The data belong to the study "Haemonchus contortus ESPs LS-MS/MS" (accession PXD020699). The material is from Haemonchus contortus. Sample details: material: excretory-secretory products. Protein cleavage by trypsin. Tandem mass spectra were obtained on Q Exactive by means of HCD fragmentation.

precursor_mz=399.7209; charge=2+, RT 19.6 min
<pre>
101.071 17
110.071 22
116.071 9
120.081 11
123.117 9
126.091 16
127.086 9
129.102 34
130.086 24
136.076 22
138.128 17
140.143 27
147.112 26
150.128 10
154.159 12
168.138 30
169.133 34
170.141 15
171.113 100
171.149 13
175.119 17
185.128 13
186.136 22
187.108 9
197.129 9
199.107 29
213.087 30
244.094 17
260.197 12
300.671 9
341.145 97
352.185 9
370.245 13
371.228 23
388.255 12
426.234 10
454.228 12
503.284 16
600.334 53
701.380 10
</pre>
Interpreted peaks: [(101.071, "Q immonium"), (129.102, "y1-H2O"), (130.086, "y1-NH3"), (147.112, "y1"), (171.113, "a2"), (199.107, "b2"), (260.197, "y2"), (300.671, "y5^2+"), (341.145, "PDQ internal"), (370.245, "y3-H2O"), (371.228, "y3-NH3"), (388.255, "y3"), (454.228, "PDQL internal"), (503.284, "y4"), (600.334, "y5"), (701.380, "y6")]
Suggested sequence: PTPDQLK [0.99]
Elemental formula: C35H59N9O12
Monoisotopic mass: 797.4283 Da
Error: -1.3 ppm
Explained intensity: 55%
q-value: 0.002
Residues whose order the peaks leave open: none